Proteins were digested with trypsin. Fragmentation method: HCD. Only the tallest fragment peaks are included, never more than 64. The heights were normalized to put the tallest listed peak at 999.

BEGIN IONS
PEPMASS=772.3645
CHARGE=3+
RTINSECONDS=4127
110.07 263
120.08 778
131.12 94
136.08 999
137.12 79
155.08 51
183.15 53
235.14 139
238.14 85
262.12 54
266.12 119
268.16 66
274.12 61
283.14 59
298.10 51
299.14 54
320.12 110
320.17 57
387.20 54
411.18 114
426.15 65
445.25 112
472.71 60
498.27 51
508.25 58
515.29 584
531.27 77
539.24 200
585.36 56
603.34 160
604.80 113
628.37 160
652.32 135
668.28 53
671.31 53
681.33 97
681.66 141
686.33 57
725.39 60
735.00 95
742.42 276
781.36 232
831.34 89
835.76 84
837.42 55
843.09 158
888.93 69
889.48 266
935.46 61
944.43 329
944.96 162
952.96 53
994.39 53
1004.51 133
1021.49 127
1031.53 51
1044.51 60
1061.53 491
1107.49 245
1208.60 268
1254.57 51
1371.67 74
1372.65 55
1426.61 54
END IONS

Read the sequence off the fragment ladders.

Precursor: m/z 772.3645; charge: 3+; neutral mass: 2314.072 Da.

Here is the y series, read from the C-terminus and starting from water plus a proton (19.018):
y ion 515.29: +496.27 = a gap of unknown composition
y ion 628.37: +113.08 = L/I
y ion 742.42: +114.05 = N
y ion 889.48: +147.06 = F
y ion 1004.51: +115.03 = D
y ion 1061.53: +57.02 = G
y ion 1208.60: +147.07 = F
y ion 1371.67: +163.07 = Y
Spacing between the final y ion and MH+: 943.41 = a gap of unknown composition

Here is the b series, read from the N-terminus and starting from a proton (1.007):
b2 274.12: +273.11 = a gap, perhaps C(+57.02) + L/I, or S + W
b3 411.18: +137.06 = H
b4 539.24: +128.06 = Q
b5 652.32: +113.08 = L/I
b6 781.36: +129.04 = E
b7 944.43: +163.07 = Y
b8 1107.49: +163.06 = Y
b ion 1426.61: +319.12 = a gap of unknown composition

Reading, N- to C-terminus: (273.11 Da)HQLEYYFGDFNL(496.27 Da) (unresolved stretches are given as masses). Leu and Ile weigh the same, so both are written L.

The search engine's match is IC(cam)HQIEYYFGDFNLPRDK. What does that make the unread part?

The gap of 273.11 is IC(cam), calculated 273.115.
The gap of 496.27 is PRDK, calculated 496.276.
Whole peptide: calculated 2314.084 Da, measured 2314.072.

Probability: 0.99
Assignments: imm(H) (110.07), imm(F) (120.08), imm(Y) (136.08), internal FN (262.12), internal HQ (266.12), b(2) (274.12), internal C(cam)H (298.10), internal FGD (320.12), b(3) (411.18), internal C(cam)HQ (426.15), y(7)^2 (445.25), b(7)^2 (472.71), y(4)-NH3 (498.27), internal HQIE (508.25), y(4) (515.29), y(9)^2 (531.27), b(4) (539.24), y(10)^2 (604.80), y(5) (628.37), b(5) (652.32), y(16)^3 (681.33), y(16)^3+i (681.66), y(11)^2 (686.33), y(6)-NH3 (725.39), y(6) (742.42), b(6) (781.36), y(14)^2 (888.93), y(7) (889.48), b(7) (944.43), y(15)^2 (952.96), y(8) (1004.51), y(16)^2 (1021.49), y(9)-NH3 (1044.51), y(9) (1061.53), b(8) (1107.49), y(10) (1208.60), y(11) (1371.67), b(11) (1426.61)